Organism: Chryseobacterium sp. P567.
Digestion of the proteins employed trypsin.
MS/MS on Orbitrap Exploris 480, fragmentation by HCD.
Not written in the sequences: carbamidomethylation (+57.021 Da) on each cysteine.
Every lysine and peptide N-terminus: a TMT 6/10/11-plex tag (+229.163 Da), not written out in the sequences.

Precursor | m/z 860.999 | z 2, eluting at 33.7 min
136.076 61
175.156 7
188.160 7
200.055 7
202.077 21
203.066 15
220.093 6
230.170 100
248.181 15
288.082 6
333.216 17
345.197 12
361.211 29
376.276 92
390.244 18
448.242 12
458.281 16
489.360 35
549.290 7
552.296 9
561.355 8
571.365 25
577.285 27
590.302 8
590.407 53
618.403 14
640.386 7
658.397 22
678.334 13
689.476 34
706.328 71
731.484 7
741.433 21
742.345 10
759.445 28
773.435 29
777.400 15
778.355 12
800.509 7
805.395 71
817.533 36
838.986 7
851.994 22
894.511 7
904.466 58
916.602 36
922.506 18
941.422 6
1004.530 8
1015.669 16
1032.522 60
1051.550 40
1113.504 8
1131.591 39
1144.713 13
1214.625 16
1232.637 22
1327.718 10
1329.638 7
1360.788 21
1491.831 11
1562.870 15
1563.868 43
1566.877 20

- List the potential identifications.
  #1 MSEEVVQVTIK	99%

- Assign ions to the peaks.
  230.170  whole tag
376.276  y1
706.328  b4
805.395  b5
1032.522  b7
904.466  b6
590.407  y3
1131.591  b8
817.533  y5
916.602  y6
489.360  y2
689.476  y4
361.211  b1
577.285  b3
1232.637  b9
851.994  prec-H2O++
1360.788  y10
333.216  a1
1214.625  b9-H2O
1015.669  y7
777.400  a5
678.334  a4
1144.713  y8
448.242  b2
1327.718  b10-H2O
1004.530  a7
800.509  y5-NH3
549.290  a3

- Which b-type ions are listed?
  b1, b2, b3, b4, b5, b6, b7, b8 and b9.

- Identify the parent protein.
  CBS domain-containing protein (EU348_18830, A0A411DS05, Chryseobacterium indologenes), residues 161 to 171.